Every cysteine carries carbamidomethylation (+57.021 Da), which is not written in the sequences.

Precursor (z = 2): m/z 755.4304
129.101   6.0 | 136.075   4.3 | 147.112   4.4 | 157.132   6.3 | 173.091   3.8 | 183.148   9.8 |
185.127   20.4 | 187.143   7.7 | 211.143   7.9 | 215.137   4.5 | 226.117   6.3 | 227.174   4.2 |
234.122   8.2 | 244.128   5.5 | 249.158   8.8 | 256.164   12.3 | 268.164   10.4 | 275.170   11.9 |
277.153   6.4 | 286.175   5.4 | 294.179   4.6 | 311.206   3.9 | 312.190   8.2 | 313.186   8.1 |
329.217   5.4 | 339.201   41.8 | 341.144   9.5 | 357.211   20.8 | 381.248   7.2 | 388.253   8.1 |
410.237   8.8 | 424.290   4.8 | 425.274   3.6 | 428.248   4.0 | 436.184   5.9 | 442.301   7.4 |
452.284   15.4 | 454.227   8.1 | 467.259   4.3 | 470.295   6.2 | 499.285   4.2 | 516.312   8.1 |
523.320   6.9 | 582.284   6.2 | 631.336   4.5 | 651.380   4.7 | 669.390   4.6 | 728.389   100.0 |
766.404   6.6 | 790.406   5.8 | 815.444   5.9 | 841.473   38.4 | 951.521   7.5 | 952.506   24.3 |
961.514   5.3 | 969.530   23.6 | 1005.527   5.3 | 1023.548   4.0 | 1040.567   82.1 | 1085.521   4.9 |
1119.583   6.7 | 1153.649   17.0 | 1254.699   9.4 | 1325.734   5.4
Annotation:
147.11 y1
275.17 y3
388.25 y4
516.31 y5
631.34 y6
728.39 y7
841.47 y8
969.53 y9
1040.57 y10
1153.65 y11
1254.70 y12
1325.73 y13
185.13 b2
256.16 b3
357.21 b4
470.30 b5
669.39 b7
129.10 y1-18
499.29 y5-17
951.52 y9-18
952.51 y9-17
1023.55 y10-17
339.20 b4-18
452.28 b5-18
523.32 b6-18
651.38 b7-18
157.13 a2
329.22 a4
442.30 a5
173.09 internal-AT
183.15 internal-LP-28
187.14 internal-TI-28
211.14 internal-LP
215.14 internal-TI
226.12 internal-AAT-18
244.13 internal-AAT
268.16 internal-ATI-18
286.18 internal-ATI
313.19 internal-IAQ
341.14 internal-PDQ
410.24 internal-AQLP
454.23 internal-QLPD
582.28 internal-PDQIGA
Possible identities:
1. LAATIAQLPDQIGAK [99%]
Molecular formula: C67H116N18O21
Calculated monoisotopic mass: 1508.8562 Da
Error: -6.6 ppm
Explained intensity: 84%
Cleavages seen: 12 of 14
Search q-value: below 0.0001
Measured neutral mass: 1508.846 Da

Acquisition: The proteins were cleaved with trypsin. MS/MS on Orbitrap Fusion Lumos, fragmentation by HCD.